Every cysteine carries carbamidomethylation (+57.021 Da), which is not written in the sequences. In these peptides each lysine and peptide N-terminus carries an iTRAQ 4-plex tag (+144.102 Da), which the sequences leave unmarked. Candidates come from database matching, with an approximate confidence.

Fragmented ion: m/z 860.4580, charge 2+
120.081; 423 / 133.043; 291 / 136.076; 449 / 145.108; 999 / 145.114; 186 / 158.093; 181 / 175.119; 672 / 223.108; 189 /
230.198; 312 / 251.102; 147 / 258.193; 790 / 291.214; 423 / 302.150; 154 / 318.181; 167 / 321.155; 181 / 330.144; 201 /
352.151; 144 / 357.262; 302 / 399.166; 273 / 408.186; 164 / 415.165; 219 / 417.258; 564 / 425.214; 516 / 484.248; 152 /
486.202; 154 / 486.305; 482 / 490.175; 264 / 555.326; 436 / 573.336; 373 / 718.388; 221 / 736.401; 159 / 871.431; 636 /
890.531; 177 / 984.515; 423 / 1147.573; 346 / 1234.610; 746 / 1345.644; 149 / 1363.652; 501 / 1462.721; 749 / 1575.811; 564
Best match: IVESYIGFIESYR
Posterior probability: 99%
Modified residues: only the fixed ones | Elemental formula: C78[13C]3H122N17[15N]O23 | Monoisotopic mass: 1718.9001 Da | Error: +0.8 ppm | Matched intensity: 75% | Backbone bonds with an ion: 8 of 12 | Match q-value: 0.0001
Peaks accounted for: 120.081 is F immonium | 136.076 is Y immonium | 145.108 is tag ion | 158.093 is y1-NH3 | 175.119 is y1 | 223.108 is internal SY-CO | 230.198 is a1 | 251.102 is internal SY | 258.193 is b1 | 318.181 is internal IGF | 321.155 is y2-NH3 | 357.262 is b2 | 408.186 is y3-NH3 | 425.214 is y3 | 484.248 is y8-NH3++ | 486.305 is b3 | 555.326 is b4-H2O | 573.336 is b4 | 718.388 is b5-H2O | 736.401 is b5 | 871.431 is y7 | 984.515 is y8 | 1147.573 is y9 | 1234.610 is y10 | 1345.644 is y11-H2O | 1363.652 is y11 | 1462.721 is y12

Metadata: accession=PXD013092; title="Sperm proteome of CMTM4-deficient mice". This one is from Mus musculus. Conditions of this sample: material: sperm; itraq mix: Cmtm4 knockout and wild type. Protease: trypsin. Acquired on Q Exactive.